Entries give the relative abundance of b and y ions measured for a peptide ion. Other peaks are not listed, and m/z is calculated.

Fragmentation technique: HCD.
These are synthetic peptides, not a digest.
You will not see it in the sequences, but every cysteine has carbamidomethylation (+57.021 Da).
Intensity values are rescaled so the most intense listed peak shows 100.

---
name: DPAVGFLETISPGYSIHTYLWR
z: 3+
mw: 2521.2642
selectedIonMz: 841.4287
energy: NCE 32
mz: [175.119,213.087,284.124,361.198,383.193,438.230,440.214,474.282,587.282,637.346,648.330,696.857,700.366,738.393,740.373,796.915,829.409,847.438,875.452,911.960,968.502,988.536,1070.547,1075.568,1238.632,1295.653,1392.706,1479.738,1592.822,1693.870]
intensity: [23,33,100,5,15,7,15,8,17,11,6,44,11,14,25,5,7,7,22,10,10,6,14,20,7,10,64,44,10,5]
assignment: ["y1","b2","b3","y2","b4","y6++","b5","y3","b6","y4","y10++","y11++","b7","y5","y12++","y13++","b8","y14++","y6","y15++","y16++","y7","y18++","y8","y9","y10","y11","y12","y13","y14"]

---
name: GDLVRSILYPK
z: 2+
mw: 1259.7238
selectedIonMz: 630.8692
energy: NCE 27
mz: [147.113,244.166,286.140,407.229,427.758,509.290,520.313,541.309,544.845,557.816,628.341,741.425,854.509,1017.573]
intensity: [9,100,3,14,2,2,2,2,36,2,1,6,27,86]
assignment: ["y1","y2","b3","y3","b8++","b9++","y4","b5","y9++","b10++","b6","b7","b8","b9"]

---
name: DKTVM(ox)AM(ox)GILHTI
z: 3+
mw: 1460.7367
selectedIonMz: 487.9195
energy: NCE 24
mz: [132.102,233.150,242.150,244.129,296.144,327.203,331.663,345.177,370.208,400.720,405.180,433.691,436.239,444.245,483.293,490.233,509.757,559.291,591.281,596.377,609.815,615.305,653.398,662.318,673.862,800.433,866.375,871.471,1018.506]
intensity: [40,16,5,20,25,5,35,10,17,29,25,11,29,28,39,8,33,12,19,10,9,5,100,64,4,14,11,11,4]
assignment: ["y1","y2","y4++","b2","b5++","y6++","b6++","b3","y3","y7++","b7++","b8++","y8++","b4","y4","b9++","y9++","y10++","b5","y5","y11++","b11++","y6","b6","y12++","y7","b8","y8","y9"]

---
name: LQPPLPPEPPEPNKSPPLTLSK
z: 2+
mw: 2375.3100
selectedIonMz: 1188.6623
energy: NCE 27
mz: [242.150,448.277,549.340,755.466,842.498,872.488,914.496,1068.091,1181.689,1504.837,1621.858,1827.985]
intensity: [4,3,6,8,3,4,24,100,3,10,1,7]
assignment: ["b2","y4","b5","y7","y8","b8","y17++","y20++","y11","y14","b15","y17"]

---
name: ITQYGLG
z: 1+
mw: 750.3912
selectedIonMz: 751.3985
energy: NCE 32
mz: [189.123,215.139,246.145,343.198,409.208,506.261,537.267,563.282,638.314,676.366]
intensity: [57,37,20,100,67,33,27,77,10,13]
assignment: ["y2","b2","y3","b3","y4","b4","y5","b5","y6","b6"]

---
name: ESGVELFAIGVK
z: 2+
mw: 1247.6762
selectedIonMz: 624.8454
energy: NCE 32
mz: [147.113,217.082,246.181,274.103,303.203,317.700,373.172,416.287,487.324,488.297,502.214,615.298,634.392,747.476,876.519,975.587,1032.609,1119.641]
intensity: [23,16,8,29,72,2,11,38,45,5,3,2,73,66,100,7,21,3]
assignment: ["y1","b2","y2","b3","y3","y6++","b4","y4","y5","y9++","b5","b6","y6","y7","y8","y9","y10","y11"]

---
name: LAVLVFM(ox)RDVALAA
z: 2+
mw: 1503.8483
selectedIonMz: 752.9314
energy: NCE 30
mz: [161.092,185.128,274.176,284.197,397.281,496.349,531.294,580.828,616.347,946.554,1009.514,1061.581,1108.582,1160.650,1221.666,1231.687]
intensity: [47,100,21,100,52,24,61,44,28,16,44,41,20,35,23,88]
assignment: ["y2","b2","y3","b3","b4","b5","b9++","b10++","b11++","b8","y9","b9","y10","b10","y11","b11"]

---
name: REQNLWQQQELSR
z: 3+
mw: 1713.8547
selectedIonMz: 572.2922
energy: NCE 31
mz: [175.119,262.151,264.630,321.172,375.235,414.210,478.241,504.278,528.253,537.770,542.270,632.336,641.337,760.395,827.416,888.453,955.474,1074.533]
intensity: [14,13,3,2,13,19,2,23,48,3,3,34,100,43,31,43,12,10]
assignment: ["y1","y2","b4++","b5++","y3","b3","b7++","y4","b4","y8++","b8++","y5","b5","y6","b6","y7","b7","y8"]

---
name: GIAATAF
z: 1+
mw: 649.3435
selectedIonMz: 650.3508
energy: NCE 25
mz: [166.086,237.123,242.150,313.187,338.171,409.208,414.235,480.245,485.272]
intensity: [3,4,24,33,22,19,68,14,100]
assignment: ["y1","y2","b3","b4","y3","y4","b5","y5","b6"]

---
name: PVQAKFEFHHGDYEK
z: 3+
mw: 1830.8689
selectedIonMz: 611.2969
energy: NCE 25
mz: [147.113,197.128,276.155,325.187,374.667,396.224,439.219,443.196,516.730,524.319,542.782,581.252,654.786,697.336,718.833,748.326,754.352,778.868,800.430,818.381,843.389,867.915,885.385,1084.557,1161.496]
intensity: [63,55,8,35,20,17,23,10,30,7,20,12,24,20,24,26,62,8,15,100,52,31,10,8,9]
assignment: ["y1","b2","y2","b3","y6++","b4","y3","y7++","y8++","b5","b9++","y9++","y10++","b12++","y11++","y6","y12++","b13++","b7","y13++","b14++","y14++","y7","b9","y9"]